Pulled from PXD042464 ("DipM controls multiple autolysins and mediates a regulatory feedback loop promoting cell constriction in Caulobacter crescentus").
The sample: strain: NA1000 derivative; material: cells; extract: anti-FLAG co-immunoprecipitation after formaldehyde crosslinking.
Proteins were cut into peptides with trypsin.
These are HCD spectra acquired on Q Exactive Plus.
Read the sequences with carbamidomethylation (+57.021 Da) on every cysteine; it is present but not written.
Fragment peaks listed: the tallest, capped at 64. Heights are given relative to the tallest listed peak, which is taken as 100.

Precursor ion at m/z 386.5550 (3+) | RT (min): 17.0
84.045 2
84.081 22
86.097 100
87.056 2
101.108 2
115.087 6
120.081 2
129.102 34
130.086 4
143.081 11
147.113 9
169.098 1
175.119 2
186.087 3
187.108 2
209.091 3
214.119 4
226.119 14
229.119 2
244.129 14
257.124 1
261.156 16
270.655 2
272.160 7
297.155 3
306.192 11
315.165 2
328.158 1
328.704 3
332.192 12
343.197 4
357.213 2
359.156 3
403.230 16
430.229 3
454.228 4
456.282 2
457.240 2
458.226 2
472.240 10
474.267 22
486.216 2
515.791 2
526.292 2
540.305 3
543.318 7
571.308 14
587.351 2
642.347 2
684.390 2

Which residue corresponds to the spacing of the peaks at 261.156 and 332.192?
With a residue mass of 71.037, alanine (A) matches the gap of 71.036.

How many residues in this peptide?
11 residues long.

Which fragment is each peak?
y1 at 147.113, y2 at 261.156, y3 at 332.192, y4 at 403.230, y5 at 474.267, y6 at 587.351, b2 at 229.119, b3 at 357.213, b4 at 472.240, b5 at 571.308, b6 at 684.390, y1-H2O at 129.102, y1-NH3 at 130.086, y2-NH3 at 244.129, y3-NH3 at 315.165, y5-NH3 at 457.240, b4-H2O at 454.228, int(AA-CO) at 115.087, int(AA) at 143.081, int(AN) at 186.087, int(AAA) at 214.119, int(AAN) at 257.124, int(KDV) at 343.197, int(DKD) at 359.156, int(KDVI) at 456.282, int(DKDV) at 458.226, immonium K-NH3 at 84.081, immonium L/I at 86.097, immonium N at 87.056, immonium K at 101.108

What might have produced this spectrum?
1. LDKDVIAAANK, 99%

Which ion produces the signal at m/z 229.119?
At m/z 229.119: b2, corresponding to the first 2 residues (LD), charge 1+.

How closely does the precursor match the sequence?
Taking 386.5557 as the calculated m/z, the error equals -1.7 ppm.